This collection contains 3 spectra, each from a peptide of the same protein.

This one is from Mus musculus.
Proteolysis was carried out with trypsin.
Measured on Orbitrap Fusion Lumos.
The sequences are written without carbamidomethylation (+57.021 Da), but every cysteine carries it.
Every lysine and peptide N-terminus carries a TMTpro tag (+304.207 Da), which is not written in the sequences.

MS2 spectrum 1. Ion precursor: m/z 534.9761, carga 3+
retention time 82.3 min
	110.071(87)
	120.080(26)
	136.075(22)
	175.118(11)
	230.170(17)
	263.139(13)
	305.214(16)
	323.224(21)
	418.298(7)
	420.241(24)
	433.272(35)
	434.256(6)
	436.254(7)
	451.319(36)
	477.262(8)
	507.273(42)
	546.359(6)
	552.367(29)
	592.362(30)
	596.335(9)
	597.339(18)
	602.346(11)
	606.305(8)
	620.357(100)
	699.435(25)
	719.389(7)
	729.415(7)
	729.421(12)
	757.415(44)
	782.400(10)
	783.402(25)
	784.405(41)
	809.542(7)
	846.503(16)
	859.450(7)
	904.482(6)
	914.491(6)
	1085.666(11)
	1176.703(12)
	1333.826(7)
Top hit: DSLHFFTK
Estimated probability: 0.99
Annotation:
H immonium	110.071
F immonium	120.080
whole tag	305.214
b1+	420.241
y1+	451.319
b2+	507.273
y2+	552.367
a3+	592.362
b3-H2O+	602.346
b3+	620.357
y3+	699.435
a4+	729.421
b4+	757.415
y4+	846.503
b5+	904.482

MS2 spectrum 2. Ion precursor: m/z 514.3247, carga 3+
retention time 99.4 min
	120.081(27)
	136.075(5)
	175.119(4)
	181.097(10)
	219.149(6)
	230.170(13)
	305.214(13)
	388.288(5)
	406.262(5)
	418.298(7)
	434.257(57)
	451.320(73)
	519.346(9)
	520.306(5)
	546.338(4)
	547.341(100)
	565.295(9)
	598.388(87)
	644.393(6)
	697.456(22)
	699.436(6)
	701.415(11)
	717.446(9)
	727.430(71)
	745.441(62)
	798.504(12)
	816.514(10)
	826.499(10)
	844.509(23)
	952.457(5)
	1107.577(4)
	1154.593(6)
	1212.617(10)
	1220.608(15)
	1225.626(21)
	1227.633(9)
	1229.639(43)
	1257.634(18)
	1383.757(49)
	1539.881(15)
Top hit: ELPTVVFK
Estimated probability: 0.99
Annotation:
F immonium	120.081
whole tag	305.214
a1+	406.262
b1+	434.257
y1+	451.320
a2+	519.346
b2+	547.341
y2+	598.388
b3+	644.393
y3+	697.456
a4+	717.446
b4-H2O+	727.430
b4+	745.441
a5+	816.514
b5-H2O+	826.499
b5+	844.509

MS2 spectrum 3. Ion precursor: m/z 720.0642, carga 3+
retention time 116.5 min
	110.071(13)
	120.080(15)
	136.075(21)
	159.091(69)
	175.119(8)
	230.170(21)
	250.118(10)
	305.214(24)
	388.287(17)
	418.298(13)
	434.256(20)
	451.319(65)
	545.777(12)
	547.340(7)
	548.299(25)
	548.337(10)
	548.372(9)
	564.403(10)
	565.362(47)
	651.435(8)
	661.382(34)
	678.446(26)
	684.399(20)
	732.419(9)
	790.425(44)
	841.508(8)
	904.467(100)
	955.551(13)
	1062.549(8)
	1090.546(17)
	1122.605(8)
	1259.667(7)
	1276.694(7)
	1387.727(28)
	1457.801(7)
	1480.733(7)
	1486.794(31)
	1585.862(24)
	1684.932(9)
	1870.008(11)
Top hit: ENLENWLNYLNK
Estimated probability: 0.99
Annotation:
Y immonium	136.075
W immonium	159.091
whole tag	305.214
b1+	434.256
y1+	451.319
b2+	548.299
y2-NH3+	548.337
y2+	565.362
b3+	661.382
y3+	678.446
b4+	790.425
y4+	841.508
b5+	904.467
y5+	955.551
a6+	1062.549
b6+	1090.546
b9+	1480.733

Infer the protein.
Guanine nucleotide-binding protein-like 3 (Gnl3, Q8CI11).

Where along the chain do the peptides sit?
ENLENWLNYLNK (184-195), ELPTVVFK (196-203), DSLHFFTK (355-362).

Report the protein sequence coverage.
A total of 28 of 538 residues (5%).